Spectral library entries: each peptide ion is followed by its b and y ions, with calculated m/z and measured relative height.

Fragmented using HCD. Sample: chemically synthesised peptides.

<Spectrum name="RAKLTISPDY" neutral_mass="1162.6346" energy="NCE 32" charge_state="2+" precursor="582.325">
<mz>182.081 297.108 342.232 356.240 385.748 394.161 434.274 469.325 481.193 491.788 570.372 683.456 770.488 982.568</mz>
<intensity>120 190 10 30 80 999 130 80 290 529 110 410 819 130</intensity>
<annotation>"y1" "y2" "b6(2+)" "b3" "b7(2+)" "y3" "b8(2+)" "b4" "y4" "b9(2+)" "b5" "b6" "b7" "b9"</annotation>
</Spectrum>

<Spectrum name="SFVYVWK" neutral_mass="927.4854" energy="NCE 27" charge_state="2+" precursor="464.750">
<mz>147.113 235.108 333.192 334.176 347.700 421.234 432.261 497.239 595.324 694.392 841.461</mz>
<intensity>70 679 500 90 40 30 210 20 569 999 30</intensity>
<annotation>"y1" "b2" "y2" "b3" "y5(2+)" "y6(2+)" "y3" "b4" "y4" "y5" "y6"</annotation>
</Spectrum>

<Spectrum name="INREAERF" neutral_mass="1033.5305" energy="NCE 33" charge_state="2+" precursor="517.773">
<mz>166.086 322.187 357.182 384.235 435.233 513.278 522.267 584.315 651.310 713.358</mz>
<intensity>519 430 30 110 639 669 390 500 140 999</intensity>
<annotation>"y1" "y2" "b6(2+)" "b3" "b7(2+)" "b4" "y4" "b5" "y5" "b6"</annotation>
</Spectrum>

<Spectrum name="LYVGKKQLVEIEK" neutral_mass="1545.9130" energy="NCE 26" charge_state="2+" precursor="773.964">
<mz>147.113 276.155 277.155 376.223 389.239 433.245 493.798 518.282 557.845 561.340 579.848 586.356 617.350 635.890 636.390 689.434 700.911 717.422 730.435 817.493 858.493 930.577 986.588 1029.646 1114.683 1158.688 1171.704 1270.773 1271.772 1400.815 1433.836</mz>
<intensity>180 360 749 130 300 50 30 280 70 90 110 410 130 999 519 130 340 340 130 80 250 100 390 230 80 250 380 190 250 80 20</intensity>
<annotation>"y1" "y2" "b2" "b3" "y3" "b4" "y8(2+)" "y4" "y9(2+)" "b5" "b10(2+)" "y10(2+)" "y5" "y11(2+)" "b11(2+)" "b6" "b12(2+)" "y12(2+)" "y6" "b7" "y7" "b8" "y8" "b9" "y9" "b10" "y10" "y11" "b11" "b12" "y12"</annotation>
</Spectrum>

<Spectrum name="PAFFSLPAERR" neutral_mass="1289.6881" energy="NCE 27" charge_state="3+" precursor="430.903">
<mz>166.114 169.097 175.119 314.680 316.166 331.220 371.222 414.738 488.272 561.806 597.325 628.353 828.469</mz>
<intensity>20 220 50 80 40 50 20 130 330 999 949 90 20</intensity>
<annotation>"y2(2+)" "b2" "y1" "y5(2+)" "b3" "y2" "y6(2+)" "y7(2+)" "y8(2+)" "y9(2+)" "y10(2+)" "y5" "y7"</annotation>
</Spectrum>